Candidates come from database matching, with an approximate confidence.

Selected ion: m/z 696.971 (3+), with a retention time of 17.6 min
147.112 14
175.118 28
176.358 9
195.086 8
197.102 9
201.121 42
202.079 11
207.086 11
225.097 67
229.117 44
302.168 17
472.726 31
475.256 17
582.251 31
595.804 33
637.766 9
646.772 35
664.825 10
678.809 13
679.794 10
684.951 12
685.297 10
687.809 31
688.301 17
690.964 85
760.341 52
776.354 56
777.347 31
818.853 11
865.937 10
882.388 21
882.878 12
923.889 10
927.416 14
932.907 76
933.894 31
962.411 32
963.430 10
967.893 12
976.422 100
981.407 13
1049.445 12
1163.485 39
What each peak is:
mz,ion
175.118,y1
197.102,a2
207.086,b2-H2O
225.097,b2
302.168,y5++
472.726,y8++
690.964,p-H2O+++
760.341,y13++
882.388,y15++
923.889,y16-H2O++
927.416,y8-NH3
932.907,y16++
967.893,y17-NH3++
976.422,y17++
Likeliest peptide: HSTEDFANNEPEDRNSAR 0.90
Monoisotopic mass: 2087.8893 Da | Bonds covered: 7 of 17 | Precursor neutral mass: 2087.891 Da | Residues the ladder does not order: E4-D5, F6-E10, P11-D13, R14-A17

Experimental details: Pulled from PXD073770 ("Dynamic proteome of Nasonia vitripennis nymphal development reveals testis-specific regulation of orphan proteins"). The analysed material came from Nasonia vitripennis. Enzyme used for proteolysis: trypsin. Source instrument: Q Exactive HF.